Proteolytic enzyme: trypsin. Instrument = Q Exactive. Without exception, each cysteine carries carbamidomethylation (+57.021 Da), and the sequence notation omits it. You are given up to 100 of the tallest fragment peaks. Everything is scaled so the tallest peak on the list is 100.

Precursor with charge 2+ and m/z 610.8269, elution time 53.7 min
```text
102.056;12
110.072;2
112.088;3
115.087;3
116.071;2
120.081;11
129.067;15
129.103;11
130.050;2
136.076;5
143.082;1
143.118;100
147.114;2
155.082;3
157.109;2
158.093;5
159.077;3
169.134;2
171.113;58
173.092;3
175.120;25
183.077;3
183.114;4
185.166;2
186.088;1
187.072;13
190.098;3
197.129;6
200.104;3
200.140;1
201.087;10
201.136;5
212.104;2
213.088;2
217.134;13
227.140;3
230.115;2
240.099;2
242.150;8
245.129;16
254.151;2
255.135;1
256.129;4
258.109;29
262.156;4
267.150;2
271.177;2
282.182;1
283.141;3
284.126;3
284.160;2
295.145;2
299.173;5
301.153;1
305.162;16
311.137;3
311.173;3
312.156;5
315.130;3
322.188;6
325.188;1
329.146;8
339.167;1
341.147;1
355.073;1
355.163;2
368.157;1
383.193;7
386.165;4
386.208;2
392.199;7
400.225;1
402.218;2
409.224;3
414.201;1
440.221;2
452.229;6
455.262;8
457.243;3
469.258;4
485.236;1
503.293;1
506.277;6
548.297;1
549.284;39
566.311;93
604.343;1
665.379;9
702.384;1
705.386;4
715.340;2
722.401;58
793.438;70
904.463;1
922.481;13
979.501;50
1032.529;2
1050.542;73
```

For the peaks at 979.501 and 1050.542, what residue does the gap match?
Here the gap is 71.041, a match for alanine (A) with its residue mass of 71.037.

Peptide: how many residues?
The peptide has 12 residues.

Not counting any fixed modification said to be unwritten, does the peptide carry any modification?
No, none.

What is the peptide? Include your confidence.
AVAGEAGVPFFR - 99%

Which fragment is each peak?
175.120 is y1, 322.188 is y2, 469.258 is y3, 566.311 is y4, 665.379 is y5, 722.401 is y6, 793.438 is y7, 922.481 is y8, 979.501 is y9, 1050.542 is y10, 171.113 is b2, 242.150 is b3, 299.173 is b4, 157.109 is y1-H2O, 158.093 is y1-NH3, 305.162 is y2-NH3, 452.229 is y3-NH3, 548.297 is y4-H2O, 549.284 is y4-NH3, 904.463 is y8-H2O, 1032.529 is y10-H2O, 143.118 is a2, 271.177 is a4, 129.067 is internal-AG, 159.077 is internal-GE-CO, 169.134 is internal-VP-CO, 173.092 is internal-EA-CO, 183.077 is internal-EA-H2O, 187.072 is internal-GE, 197.129 is internal-VP, 201.087 is internal-EA, 217.134 is internal-PF-CO, 240.099 is internal-AGE-H2O, 245.129 is internal-PF, 254.151 is internal-GVP, 258.109 is internal-AGE, 267.150 is internal-FF-CO, 295.145 is internal-FF, 315.130 is internal-GEAG, 325.188 is internal-AGVP, 329.146 is internal-AGEA, 392.199 is internal-PFF, 102.056 is immonium E, 112.088 is immonium R-NH3, 120.081 is immonium F